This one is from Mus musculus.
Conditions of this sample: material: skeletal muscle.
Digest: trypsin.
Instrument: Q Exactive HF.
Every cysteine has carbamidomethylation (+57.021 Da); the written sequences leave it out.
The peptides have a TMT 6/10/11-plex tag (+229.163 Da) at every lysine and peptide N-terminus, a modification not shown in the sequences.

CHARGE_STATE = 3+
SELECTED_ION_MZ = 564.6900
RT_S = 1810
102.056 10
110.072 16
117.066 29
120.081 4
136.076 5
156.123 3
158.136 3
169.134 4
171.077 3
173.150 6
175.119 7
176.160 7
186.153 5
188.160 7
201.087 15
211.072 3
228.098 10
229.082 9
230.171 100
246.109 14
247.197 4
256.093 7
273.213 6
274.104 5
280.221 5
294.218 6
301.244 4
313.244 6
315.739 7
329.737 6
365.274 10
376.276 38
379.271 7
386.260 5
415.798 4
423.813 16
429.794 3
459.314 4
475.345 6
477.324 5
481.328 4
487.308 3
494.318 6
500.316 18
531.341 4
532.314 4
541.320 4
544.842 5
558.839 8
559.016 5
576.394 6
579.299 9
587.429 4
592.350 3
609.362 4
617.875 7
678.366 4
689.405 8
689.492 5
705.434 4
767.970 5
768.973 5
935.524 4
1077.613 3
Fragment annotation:
  376.276 y1
  475.345 y2
  576.394 y3
  705.434 y4
  935.524 y6
  587.429 b1
  294.218 b1²⁺
  329.737 b2²⁺
  379.271 b3²⁺
  429.794 b4²⁺
  494.318 b5²⁺
  558.839 b6²⁺
  609.362 b7²⁺
  559.016 precursor-NH3³⁺
  102.056 Imm-E
  230.171 whole tag
Top hit: KAVTEETVK (almost certain, 99%)
PTMs: only the fixed ones
Chemical formula: C67[13C]12H137N14[15N]3O22
Calculated mass: 1691.0438 Da
Precursor error: +2.6 ppm
Intensity explained: 40%
Bonds covered: 8 of 8
Protein match: Tryptophan--tRNA ligase, cytoplasmic (Wars1, P32921)
Residues: 454-462